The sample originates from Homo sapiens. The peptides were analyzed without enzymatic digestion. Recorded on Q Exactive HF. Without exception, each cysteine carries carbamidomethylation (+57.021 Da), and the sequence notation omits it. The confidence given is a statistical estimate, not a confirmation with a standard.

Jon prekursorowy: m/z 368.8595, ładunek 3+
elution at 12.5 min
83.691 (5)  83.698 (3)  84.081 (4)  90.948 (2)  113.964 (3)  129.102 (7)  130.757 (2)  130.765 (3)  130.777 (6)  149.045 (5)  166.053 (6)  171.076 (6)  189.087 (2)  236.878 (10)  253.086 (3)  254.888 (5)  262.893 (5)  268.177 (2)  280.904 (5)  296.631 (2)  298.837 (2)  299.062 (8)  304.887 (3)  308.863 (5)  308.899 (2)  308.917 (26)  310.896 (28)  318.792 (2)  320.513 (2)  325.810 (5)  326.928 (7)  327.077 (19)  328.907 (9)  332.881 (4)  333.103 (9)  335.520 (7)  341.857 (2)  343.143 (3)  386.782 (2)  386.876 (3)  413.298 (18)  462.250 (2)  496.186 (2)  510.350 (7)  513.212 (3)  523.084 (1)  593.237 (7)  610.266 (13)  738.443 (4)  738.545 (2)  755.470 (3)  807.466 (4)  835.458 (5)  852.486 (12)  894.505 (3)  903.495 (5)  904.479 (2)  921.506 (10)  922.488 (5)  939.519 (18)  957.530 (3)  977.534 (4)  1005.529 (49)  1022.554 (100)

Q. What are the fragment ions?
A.
mz,ion
84.081,immonium K-NH3
166.053,y(1)+
189.087,y(2)-CH4SO+
253.086,y(2)+
268.177,b(2)-NH3+
413.298,b(3)+
510.350,b(4)+
738.443,b(6)+
835.458,b(7)-NH3+
852.486,b(7)+
921.506,b(8)-H2O+
922.488,b(8)-NH3+
939.519,b(8)+

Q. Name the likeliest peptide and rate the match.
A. RKKPPMNSM(ox) (almost certain)

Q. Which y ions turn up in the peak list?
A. y1 and y2.

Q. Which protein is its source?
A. RNA-binding protein EWS (EWSR1, Q01844), residues 446 to 454.

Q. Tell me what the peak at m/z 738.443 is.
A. m/z 738.443 is assigned as b(6)+, that is, the first 6 residues (RKKPPM), charge 1+.

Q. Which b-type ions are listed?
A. b3, b4, b6, b7 and b8.